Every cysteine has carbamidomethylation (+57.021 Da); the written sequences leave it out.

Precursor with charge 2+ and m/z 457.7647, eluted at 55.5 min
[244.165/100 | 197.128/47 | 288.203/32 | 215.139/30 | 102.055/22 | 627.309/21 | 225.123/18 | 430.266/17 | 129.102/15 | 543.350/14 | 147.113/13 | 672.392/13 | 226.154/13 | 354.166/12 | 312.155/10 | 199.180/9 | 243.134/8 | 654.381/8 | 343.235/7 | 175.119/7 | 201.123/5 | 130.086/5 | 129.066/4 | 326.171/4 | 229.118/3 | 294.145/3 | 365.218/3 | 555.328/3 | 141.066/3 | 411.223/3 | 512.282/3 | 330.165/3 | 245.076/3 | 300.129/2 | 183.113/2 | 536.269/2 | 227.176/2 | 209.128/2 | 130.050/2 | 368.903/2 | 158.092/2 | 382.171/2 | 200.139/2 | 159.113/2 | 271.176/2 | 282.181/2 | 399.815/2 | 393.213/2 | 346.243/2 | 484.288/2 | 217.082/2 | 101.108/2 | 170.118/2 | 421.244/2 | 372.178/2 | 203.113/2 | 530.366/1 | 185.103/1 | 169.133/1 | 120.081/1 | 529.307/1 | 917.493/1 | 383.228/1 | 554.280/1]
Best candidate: ELELSVPK (confidence 99%)
Modifications: none
Monoisotopic mass: 913.5120 Da
Bond coverage: 6 of 7
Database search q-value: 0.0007
Organism: Homo sapiens
Neutral mass: 913.515 Da
Residues the ladder does not order: E1-L2
Fragment annotation:
[244.165/100 = y2 | 197.128/47 = VP internal | 288.203/32 = ? | 215.139/30 = a2 | 102.055/22 = a1 | 627.309/21 = ? | 225.123/18 = b2-H2O | 430.266/17 = y4 | 129.102/15 = y1-H2O | 543.350/14 = y5 | 147.113/13 = y1 | 672.392/13 = y6 | 226.154/13 = y2-H2O | 354.166/12 = b3-H2O | 312.155/10 = ELS-H2O internal | 199.180/9 = ? | 243.134/8 = b2 | 654.381/8 = y6-H2O | 343.235/7 = y3 | 175.119/7 = ? | 201.123/5 = LS internal | 130.086/5 = y1-NH3 | 129.066/4 = ? | 326.171/4 = ? | 229.118/3 = ? | 294.145/3 = ? | 365.218/3 = ? | 555.328/3 = ? | 141.066/3 = ? | 411.223/3 = ? | 512.282/3 = ? | 330.165/3 = ELS internal | 245.076/3 = ? | 300.129/2 = ? | 183.113/2 = LS-H2O internal | 536.269/2 = ? | 227.176/2 = ? | 209.128/2 = ? | 130.050/2 = ? | 368.903/2 = ? | 158.092/2 = ? | 382.171/2 = ? | 200.139/2 = ? | 159.113/2 = ? | 271.176/2 = ? | 282.181/2 = ? | 399.815/2 = ? | 393.213/2 = ? | 346.243/2 = ? | 484.288/2 = ? | 217.082/2 = ? | 101.108/2 = K immonium | 170.118/2 = ? | 421.244/2 = ? | 372.178/2 = b3 | 203.113/2 = ? | 530.366/1 = ? | 185.103/1 = ? | 169.133/1 = VP-CO internal | 120.081/1 = ? | 529.307/1 = ? | 917.493/1 = ? | 383.228/1 = ? | 554.280/1 = b5-H2O]

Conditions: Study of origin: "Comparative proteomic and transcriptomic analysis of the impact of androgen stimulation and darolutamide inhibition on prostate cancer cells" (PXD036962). The sample material stems from Homo sapiens. The sample: strain: VCaP; material: prostate cancer cell line. The digest was prepared with trypsin. Instrument and fragmentation method: Q Exactive Plus, HCD.